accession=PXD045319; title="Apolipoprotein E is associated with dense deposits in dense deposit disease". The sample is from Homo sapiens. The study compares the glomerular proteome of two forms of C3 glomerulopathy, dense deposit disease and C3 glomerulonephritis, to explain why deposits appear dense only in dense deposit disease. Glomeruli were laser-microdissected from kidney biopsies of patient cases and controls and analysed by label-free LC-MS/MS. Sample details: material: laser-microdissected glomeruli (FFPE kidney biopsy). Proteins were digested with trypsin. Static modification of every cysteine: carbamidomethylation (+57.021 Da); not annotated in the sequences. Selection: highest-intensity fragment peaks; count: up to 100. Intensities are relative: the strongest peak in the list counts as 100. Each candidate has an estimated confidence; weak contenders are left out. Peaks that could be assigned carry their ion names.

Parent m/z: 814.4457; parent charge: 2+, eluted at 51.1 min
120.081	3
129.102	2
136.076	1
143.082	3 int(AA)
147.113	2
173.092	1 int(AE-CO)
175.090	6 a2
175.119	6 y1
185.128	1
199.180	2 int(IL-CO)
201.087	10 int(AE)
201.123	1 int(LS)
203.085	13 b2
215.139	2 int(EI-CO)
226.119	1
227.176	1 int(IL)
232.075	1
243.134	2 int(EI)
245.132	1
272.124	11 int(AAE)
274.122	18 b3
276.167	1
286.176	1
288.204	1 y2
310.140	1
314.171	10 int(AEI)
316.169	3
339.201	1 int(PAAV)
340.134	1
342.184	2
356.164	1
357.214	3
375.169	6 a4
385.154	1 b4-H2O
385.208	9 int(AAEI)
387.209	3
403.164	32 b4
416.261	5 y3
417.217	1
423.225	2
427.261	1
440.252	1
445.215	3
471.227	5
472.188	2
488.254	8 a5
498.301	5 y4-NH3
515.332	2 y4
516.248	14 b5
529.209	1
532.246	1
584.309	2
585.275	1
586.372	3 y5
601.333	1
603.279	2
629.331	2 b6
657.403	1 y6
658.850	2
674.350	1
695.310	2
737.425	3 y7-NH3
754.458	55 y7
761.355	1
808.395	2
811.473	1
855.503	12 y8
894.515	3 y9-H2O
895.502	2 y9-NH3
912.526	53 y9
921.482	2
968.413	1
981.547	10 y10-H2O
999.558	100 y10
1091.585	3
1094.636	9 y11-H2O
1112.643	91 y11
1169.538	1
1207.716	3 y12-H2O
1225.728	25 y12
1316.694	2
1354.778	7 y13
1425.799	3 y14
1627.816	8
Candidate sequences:
  MAAEILSGTPAAVQLR | 0.99
Modifications: none | Monoisotopic mass: 1626.8763 Da | Precursor mass error: +0.3 ppm | Bonds covered: 14 of 15 | Taxon: Homo sapiens | Neutral mass: 1626.877 Da